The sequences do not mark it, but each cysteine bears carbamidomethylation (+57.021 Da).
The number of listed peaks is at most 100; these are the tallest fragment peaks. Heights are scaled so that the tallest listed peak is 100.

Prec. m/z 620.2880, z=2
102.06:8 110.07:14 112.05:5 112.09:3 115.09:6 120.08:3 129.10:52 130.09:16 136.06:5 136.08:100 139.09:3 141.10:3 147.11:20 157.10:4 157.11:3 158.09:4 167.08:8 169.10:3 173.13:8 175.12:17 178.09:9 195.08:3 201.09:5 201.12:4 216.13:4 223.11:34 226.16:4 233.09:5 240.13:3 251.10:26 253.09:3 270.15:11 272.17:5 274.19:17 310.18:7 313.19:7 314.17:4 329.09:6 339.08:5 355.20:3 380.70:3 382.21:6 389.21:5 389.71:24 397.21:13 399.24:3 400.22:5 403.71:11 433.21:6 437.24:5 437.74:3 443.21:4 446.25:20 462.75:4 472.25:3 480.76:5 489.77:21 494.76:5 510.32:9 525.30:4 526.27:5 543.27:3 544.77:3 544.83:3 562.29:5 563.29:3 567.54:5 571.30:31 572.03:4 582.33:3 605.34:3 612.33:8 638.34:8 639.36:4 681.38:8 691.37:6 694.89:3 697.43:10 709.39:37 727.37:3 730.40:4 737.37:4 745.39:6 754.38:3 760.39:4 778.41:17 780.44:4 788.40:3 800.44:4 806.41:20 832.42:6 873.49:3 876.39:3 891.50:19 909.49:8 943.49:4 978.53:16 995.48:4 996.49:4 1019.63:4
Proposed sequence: YSLS(+79.97)PSKSYK
P(correct): 99%
Modified residues: phosphorylation on S4
Formula: C53H83N12O20P
Error: +2.4 ppm
Matched intensity: 60%
Bond coverage: 8 of 9
Order not shown by the fragments: Y1-S2
Assignments: y1-H2O (129.10), y1-NH3 (130.09), immonium Y (136.08), y1 (147.11), internal SL-CO (173.13), internal SL (201.12), internal SK (216.13), a2 (223.11), b2-H2O (233.09), b2 (251.10), y2 (310.18), internal PSK (313.19), y6++ (355.20), y7-H3PO4++ (389.71), y3 (397.21), internal PSKS (400.22), b4-H3PO4 (433.21), y8-H3PO4++ (446.25), y9-H3PO4++ (489.77), y4 (525.30), internal PSKSY (563.29), prec-H3PO4++ (571.30), y5 (612.33), y6-H2O (691.37), y6 (709.39), b7-H3PO4 (745.39), y7-H3PO4 (778.41), b8-H3PO4 (832.42), y7 (876.39), y8-H3PO4 (891.50), y9-H3PO4 (978.53), b9-H3PO4 (995.48), b9-H3PO4 iso1 (996.49)

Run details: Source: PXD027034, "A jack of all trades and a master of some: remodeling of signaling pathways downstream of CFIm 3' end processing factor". The sample under study is from Homo sapiens. Sample conditions: material: cultured cells (cell line). Source instrument: Q Exactive HF.